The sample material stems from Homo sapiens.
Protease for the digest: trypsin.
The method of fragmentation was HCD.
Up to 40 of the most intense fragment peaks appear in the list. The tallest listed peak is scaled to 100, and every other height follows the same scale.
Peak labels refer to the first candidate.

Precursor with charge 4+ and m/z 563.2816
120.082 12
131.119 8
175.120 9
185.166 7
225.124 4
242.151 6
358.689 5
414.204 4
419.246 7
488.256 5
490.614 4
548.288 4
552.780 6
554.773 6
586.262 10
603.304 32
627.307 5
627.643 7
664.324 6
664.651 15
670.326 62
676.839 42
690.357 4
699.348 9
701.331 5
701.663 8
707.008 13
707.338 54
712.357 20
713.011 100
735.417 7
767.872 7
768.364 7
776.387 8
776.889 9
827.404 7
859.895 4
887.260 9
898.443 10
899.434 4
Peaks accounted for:
mz,ion
175.120,y1
419.246,y3
548.288,y4
690.357,y6
488.256,y8^2+
552.780,y9^2+
603.304,y10^2+
676.839,y11^2+
712.357,y12^2+
776.387,y13^2+
627.307,y16^3+
670.326,y17^3+
713.011,y18^3+
242.151,b2
699.348,b6
827.404,b7
414.204,b7^2+
898.443,b8
767.872,y13-NH3^2+
225.124,b2-NH3
120.082,imm(F)
627.643,y16^3+ isotope
776.889,y13^2+ isotope
Possible peptides:
1) IQERGDQAFTEREAAEIMR - firm
Formula: C93H152N30O33S | Theoretical neutral mass: 2249.0859 Da | Bond coverage: 13 of 18 | Taxon: Homo sapiens | Measured neutral mass: 2249.097 Da | Order not fixed by the main ion series: R4-D6, R12-E13, I17-M18